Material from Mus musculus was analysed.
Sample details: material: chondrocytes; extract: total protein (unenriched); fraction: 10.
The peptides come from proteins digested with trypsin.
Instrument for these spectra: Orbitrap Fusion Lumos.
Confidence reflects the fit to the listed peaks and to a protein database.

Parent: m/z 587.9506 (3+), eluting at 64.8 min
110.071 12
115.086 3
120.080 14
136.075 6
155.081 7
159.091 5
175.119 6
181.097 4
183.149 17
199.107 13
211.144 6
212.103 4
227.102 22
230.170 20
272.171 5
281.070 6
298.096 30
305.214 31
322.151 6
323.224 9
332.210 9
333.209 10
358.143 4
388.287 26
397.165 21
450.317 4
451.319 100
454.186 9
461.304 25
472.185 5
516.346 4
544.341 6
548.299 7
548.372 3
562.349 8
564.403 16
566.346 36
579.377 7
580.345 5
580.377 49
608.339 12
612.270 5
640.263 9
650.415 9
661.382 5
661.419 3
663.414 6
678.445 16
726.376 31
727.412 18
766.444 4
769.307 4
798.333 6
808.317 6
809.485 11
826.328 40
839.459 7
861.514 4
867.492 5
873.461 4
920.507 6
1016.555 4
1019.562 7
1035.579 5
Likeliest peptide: C(+57.02)HVGWEGPLC(+57.02)DK(+304.21) (near certain, 99%)
Modifications: carbamidomethylation on C1, carbamidomethylation on C10 and a TMTpro tag on K12
Theoretical neutral mass: 1760.8299 Da
Precursor error: +0.0 ppm
Cleavages seen: 10 of 11
From protein: Protein delta homolog 1 (Dlk1, Q09163)
Location: 45-56
Precursor neutral mass: 1760.830 Da
Residues whose order the peaks leave open: C1-H2
Peak annotations:
  451.319 y1+
  826.328 b7+
  566.346 y2+
  726.376 y3+
  305.214 intact tag
  298.096 b2+
  397.165 b3+
  110.071 imm H
  454.186 b4+
  640.263 b5+
  839.459 y4+
  808.317 b7-H2O+
  798.333 a7+
  612.270 a5+
  159.091 imm W
  769.307 b6+